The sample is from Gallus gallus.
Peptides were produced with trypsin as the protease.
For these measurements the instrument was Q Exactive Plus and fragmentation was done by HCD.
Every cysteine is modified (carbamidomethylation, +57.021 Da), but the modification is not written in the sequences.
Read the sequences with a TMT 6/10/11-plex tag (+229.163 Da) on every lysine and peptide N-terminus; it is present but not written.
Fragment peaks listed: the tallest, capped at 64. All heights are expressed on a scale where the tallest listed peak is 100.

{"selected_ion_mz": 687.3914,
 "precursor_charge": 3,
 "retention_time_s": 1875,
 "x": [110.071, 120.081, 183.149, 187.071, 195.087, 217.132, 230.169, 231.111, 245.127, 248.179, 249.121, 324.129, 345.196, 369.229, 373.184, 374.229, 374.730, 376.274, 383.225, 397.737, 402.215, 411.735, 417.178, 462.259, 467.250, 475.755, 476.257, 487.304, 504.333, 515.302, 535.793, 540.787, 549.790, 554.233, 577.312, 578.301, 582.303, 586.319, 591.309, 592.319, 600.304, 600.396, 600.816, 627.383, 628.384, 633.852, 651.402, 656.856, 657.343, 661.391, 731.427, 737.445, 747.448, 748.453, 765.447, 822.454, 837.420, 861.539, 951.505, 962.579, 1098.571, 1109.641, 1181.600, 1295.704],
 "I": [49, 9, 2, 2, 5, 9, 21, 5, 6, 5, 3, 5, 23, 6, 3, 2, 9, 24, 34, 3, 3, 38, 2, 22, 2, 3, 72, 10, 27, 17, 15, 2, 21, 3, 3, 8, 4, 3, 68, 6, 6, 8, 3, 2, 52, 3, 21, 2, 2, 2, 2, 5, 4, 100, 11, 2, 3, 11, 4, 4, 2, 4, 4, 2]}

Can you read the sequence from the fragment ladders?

Precursor m/z = 687.3914, charge = 3+, neutral mass = 2059.152 Da.

Starting from water plus a proton (19.018), the y series reads from the C-terminus:
y1 376.274: +357.256 = K(+229.16)
y2 504.333: +128.059 = Q
y3 651.402: +147.069 = F
y4 748.453: +97.051 = P
y5 861.539: +113.086 = L/I
y6 962.579: +101.040 = T
y7 1109.641: +147.062 = F
y(n) 1295.704: +186.063 = a mass that would fit W, or A + D, or E + G
MH+ minus the last y ion: 764.46 = an open gap

Here is the b series, read from the N-terminus and starting from a proton (1.007):
b1 345.196: +344.189 = a mass that would fit D, after taking off the terminal +229.16
b2 402.215: +57.019 = G
b3 515.302: +113.087 = L/I
b4 628.384: +113.082 = L/I
b5 765.447: +137.063 = H
b7 951.505: +186.058 = a mass that would fit A + D, or E + G
b8 1098.571: +147.066 = F

Putting the steps together: <gap 344.189>GLLH<gap 186.058>FTLPFQK. This is not a full sequence. Read L as L or I.

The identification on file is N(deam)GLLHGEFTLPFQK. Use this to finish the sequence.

- (tmt)-N(deam): calculated 344.190, observed 344.189
- GE: calculated 186.064, observed 186.058
Whole peptide: calculated 2059.151 Da, measured 2059.152.

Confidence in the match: almost certain
Matched peaks: 748.453 y4, 476.257 b7^2, 591.309 b9-H2O^2, 628.384 b4, 110.071 immonium H, 411.735 b6^2, 383.225 b5^2, 504.333 y2, 376.274 y1, 345.196 b1, 651.402 y3, 549.790 b8^2, 230.169 cleaved tag, 515.302 b3, 765.447 b5, 861.539 y5, 487.304 a3, 217.132 int. PF-CO, 120.081 immonium F, 374.730 y4^2, 245.127 int. PF, 737.445 a5, 195.087 int. HG, 231.111 int. FT-H2O, 324.129 int. HGE, 962.579 y6, 951.505 b7, 1109.641 y7, 1181.600 b9-H2O, 373.184 int. PFQ, 402.215 b2, 249.121 int. FT, 540.787 b8-H2O^2, 731.427 y4-NH3, 1295.704 y9, 656.856 b10^2, 1098.571 b8, 187.071 int. GE, 467.250 b7-H2O^2